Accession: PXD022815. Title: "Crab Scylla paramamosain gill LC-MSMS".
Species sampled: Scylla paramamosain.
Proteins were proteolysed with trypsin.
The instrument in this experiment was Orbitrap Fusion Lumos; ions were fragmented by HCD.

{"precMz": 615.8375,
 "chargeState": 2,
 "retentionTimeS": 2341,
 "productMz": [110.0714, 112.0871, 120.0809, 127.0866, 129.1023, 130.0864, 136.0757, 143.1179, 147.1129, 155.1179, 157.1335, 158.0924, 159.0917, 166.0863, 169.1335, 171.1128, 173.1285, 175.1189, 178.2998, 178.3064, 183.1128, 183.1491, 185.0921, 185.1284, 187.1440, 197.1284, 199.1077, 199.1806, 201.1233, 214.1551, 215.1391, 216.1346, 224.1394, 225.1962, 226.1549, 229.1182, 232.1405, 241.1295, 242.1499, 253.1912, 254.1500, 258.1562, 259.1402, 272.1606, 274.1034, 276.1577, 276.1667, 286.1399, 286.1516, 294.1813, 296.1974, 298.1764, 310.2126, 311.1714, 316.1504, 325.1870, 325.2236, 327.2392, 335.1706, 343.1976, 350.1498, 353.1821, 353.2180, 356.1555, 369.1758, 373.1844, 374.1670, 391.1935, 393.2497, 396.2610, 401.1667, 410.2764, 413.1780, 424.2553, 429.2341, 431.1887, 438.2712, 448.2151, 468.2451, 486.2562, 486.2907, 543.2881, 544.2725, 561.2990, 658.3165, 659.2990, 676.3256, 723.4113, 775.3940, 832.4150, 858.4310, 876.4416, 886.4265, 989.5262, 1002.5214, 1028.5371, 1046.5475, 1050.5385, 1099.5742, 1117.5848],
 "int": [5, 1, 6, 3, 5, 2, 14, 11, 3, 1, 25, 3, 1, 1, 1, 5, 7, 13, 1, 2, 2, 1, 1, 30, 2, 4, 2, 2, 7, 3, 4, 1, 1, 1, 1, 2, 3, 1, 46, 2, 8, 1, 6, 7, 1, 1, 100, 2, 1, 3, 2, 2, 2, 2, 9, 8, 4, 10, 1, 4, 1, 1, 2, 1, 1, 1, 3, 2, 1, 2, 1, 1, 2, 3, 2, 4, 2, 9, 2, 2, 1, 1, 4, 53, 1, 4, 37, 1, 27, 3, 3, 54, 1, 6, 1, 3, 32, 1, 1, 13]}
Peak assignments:
m/z 175.1189: y1
m/z 276.1667: y2
m/z 391.1935: y3
m/z 448.2151: y4
m/z 561.2990: y5
m/z 676.3256: y6
m/z 775.3940: y7
m/z 876.4416: y8
m/z 989.5262: y9
m/z 1046.5475: y10
m/z 1117.5848: y11
m/z 185.1284: b2
m/z 242.1499: b3
m/z 158.0924: y1-NH3
m/z 258.1562: y2-H2O
m/z 259.1402: y2-NH3
m/z 373.1844: y3-H2O
m/z 374.1670: y3-NH3
m/z 431.1887: y4-NH3
m/z 543.2881: y5-H2O
m/z 544.2725: y5-NH3
m/z 658.3165: y6-H2O
m/z 659.2990: y6-NH3
m/z 858.4310: y8-H2O
m/z 486.2562: y9-H2O++
m/z 1028.5371: y10-H2O
m/z 1099.5742: y11-H2O
m/z 224.1394: b3-H2O
m/z 438.2712: b5-H2O
m/z 157.1335: a2
m/z 214.1551: a3
m/z 143.1179: GL-CO internal
m/z 171.1128: GL internal
m/z 173.1285: TV-CO internal
m/z 183.1128: TV-H2O internal
m/z 187.1440: LT-CO internal
m/z 197.1284: LT-H2O internal
m/z 201.1233: TV internal
m/z 215.1391: LT internal
m/z 229.1182: DI internal
m/z 254.1500: GLT-H2O internal
m/z 272.1606: GLT internal
m/z 274.1034: GDT internal
m/z 286.1399: DIG internal
m/z 316.1504: TVD internal
m/z 343.1976: AGLT internal
m/z 401.1667: DIGD internal
m/z 429.2341: LTVD internal
m/z 112.0871: immonium R-NH3
Possible peptides:
* LAGLTVDIGDTR [99%]
Bond coverage: 11 of 11
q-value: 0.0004
Precursor neutral mass: 1229.660 Da